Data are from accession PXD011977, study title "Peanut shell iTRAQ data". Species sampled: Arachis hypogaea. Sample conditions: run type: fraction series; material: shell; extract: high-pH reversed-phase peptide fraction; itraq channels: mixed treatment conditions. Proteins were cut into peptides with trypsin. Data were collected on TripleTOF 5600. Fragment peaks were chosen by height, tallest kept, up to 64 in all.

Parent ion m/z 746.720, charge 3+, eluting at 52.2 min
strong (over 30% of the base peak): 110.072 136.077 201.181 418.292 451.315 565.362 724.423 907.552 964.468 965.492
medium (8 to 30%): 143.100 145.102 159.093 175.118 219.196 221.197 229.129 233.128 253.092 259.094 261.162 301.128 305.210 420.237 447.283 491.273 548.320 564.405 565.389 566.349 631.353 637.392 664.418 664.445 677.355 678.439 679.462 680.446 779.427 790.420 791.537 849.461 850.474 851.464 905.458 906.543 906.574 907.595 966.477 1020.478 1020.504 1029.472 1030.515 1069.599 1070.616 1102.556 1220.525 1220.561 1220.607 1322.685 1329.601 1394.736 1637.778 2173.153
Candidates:
  [iTRAQ8plex]-DAWLDDEAFFSWK[iTRAQ8plex] (confidence 0.99)
Mods: an iTRAQ 8-plex tag on the N-terminus and an iTRAQ 8-plex tag on K13
Formula: C92[13C]14H148N22[15N]2O29
Calculated mass: 2237.1254 Da
Intensity explained: 17%
Bonds covered: 9 of 12
Ion assignments:
mz,ion
159.093,W immonium
305.210,cleaved tag
420.237,b1
451.315,y1
491.273,b2
637.392,y2
677.355,b3
724.423,y3
905.458,b5
1020.478,b6
1220.561,b8